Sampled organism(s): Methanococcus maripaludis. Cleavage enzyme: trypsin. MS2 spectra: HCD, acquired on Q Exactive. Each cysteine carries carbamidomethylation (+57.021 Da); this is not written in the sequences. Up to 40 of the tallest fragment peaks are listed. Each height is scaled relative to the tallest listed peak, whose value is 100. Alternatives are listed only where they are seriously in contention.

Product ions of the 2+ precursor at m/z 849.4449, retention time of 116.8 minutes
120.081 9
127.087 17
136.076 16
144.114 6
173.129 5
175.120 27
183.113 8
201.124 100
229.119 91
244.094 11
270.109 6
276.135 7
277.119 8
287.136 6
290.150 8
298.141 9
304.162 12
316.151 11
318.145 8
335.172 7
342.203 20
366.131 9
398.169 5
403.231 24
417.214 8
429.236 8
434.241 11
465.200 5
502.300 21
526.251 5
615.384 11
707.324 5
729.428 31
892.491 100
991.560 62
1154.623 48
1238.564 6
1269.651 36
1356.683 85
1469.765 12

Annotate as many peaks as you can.
175.120 -> y(1) | 304.162 -> y(2) | 403.231 -> y(3) | 502.300 -> y(4) | 615.384 -> y(5) | 729.428 -> y(6) | 892.491 -> y(7) | 991.560 -> y(8) | 1154.623 -> y(9) | 1269.651 -> y(10) | 1356.683 -> y(11) | 1469.765 -> y(12) | 229.119 -> b(2) | 342.203 -> b(3) | 429.236 -> b(4) | 707.324 -> b(6) | 287.136 -> y(2)-17 | 526.251 -> b(5)-18 | 201.124 -> a(2) | 298.141 -> internal-LSD-18 | 316.151 -> internal-LSD | 366.131 -> internal-SDY | 465.200 -> internal-SDYV | 136.076 -> imm Y

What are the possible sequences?
1) DLLSDYVYNLVVER (0.99)

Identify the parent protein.
Threonine--tRNA ligase (thrS, Q6M057), residues 232 to 245.

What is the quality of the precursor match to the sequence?
theoretical_mz=849.4409; error=+4.7 ppm.